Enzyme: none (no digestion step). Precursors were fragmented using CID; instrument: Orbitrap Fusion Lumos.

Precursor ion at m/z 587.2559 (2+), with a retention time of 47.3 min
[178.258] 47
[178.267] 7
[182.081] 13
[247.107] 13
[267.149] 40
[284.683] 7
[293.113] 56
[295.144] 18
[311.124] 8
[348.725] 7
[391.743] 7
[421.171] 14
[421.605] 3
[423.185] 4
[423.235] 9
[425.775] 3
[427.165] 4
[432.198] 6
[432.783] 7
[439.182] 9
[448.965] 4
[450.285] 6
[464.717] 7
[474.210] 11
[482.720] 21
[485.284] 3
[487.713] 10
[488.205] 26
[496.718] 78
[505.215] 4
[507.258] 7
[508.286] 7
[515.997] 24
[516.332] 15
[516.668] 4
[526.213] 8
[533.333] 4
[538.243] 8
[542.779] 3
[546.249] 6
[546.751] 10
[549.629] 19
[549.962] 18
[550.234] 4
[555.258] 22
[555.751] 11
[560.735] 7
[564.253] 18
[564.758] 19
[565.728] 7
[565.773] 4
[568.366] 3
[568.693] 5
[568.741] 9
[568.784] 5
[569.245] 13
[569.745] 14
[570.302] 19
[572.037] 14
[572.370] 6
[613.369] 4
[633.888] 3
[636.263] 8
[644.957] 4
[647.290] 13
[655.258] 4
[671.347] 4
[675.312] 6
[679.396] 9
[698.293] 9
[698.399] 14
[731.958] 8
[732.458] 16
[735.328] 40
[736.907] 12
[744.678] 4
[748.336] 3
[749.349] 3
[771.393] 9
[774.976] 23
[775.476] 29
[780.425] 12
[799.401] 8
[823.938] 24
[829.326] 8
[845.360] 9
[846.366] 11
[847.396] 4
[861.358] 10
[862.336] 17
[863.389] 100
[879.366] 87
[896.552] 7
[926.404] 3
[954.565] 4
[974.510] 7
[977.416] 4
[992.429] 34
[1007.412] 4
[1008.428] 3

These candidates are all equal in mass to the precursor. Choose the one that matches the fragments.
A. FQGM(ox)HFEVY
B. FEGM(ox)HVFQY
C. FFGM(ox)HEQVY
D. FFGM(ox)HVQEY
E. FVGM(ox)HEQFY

It's D: FFGM(ox)HVQEY.

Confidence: 99%
Matched peaks: 863.389 b7+, 879.366 y7+, 496.718 b8++, 293.113 y2-H2O+, 735.328 b6+, 267.149 a2+, 992.429 b8+, 488.205 b8-NH3++, 555.258 precursor-CH4SO++, 295.144 b2+, 862.336 y7-NH3+, 421.171 y3-H2O+, 182.081 y1+, 846.366 b7-NH3+, 861.358 y7-H2O+, 487.713 b8-H2O++, 439.182 y3+, 636.263 b5+, 311.124 y2+, 432.198 b7++, 675.312 y5+, 1008.428 y8-H2O+